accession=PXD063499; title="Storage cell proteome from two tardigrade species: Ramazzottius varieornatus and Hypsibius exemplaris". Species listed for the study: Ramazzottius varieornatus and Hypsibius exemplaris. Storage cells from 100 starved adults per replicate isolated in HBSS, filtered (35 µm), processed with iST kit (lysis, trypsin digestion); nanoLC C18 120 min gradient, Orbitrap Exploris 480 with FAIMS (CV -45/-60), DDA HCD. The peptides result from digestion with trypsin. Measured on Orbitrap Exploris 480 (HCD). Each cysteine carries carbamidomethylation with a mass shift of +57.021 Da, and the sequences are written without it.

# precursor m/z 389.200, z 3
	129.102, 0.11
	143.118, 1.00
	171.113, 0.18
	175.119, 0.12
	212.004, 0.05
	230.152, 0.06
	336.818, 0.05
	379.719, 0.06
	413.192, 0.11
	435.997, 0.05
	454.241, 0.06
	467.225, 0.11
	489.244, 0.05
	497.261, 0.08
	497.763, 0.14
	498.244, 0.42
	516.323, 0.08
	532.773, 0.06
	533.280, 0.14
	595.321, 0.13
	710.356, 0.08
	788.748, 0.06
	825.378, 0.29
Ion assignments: a2 at 143.118, b2 at 171.113, y1 at 175.119, y6++ at 413.192, y3 at 467.225, y8-H2O++ at 489.244, y8++ at 498.244, y4 at 595.321, y5 at 710.356, y6 at 825.378
First choice: GLGLDDKYER 99%
Modified residues: none | Chemical formula: C50H80N14O18 | Intensity explained: 71% | Backbone bonds with an ion: 6 of 9 | From protein: Uncharacterized protein (RvY_07384-1, A0A1D1V1Y9) | Residues: 174-183 | Taxon: Ramazzottius varieornatus | Neutral mass: 1164.578 Da | Cleavage: one end was not made by the enzyme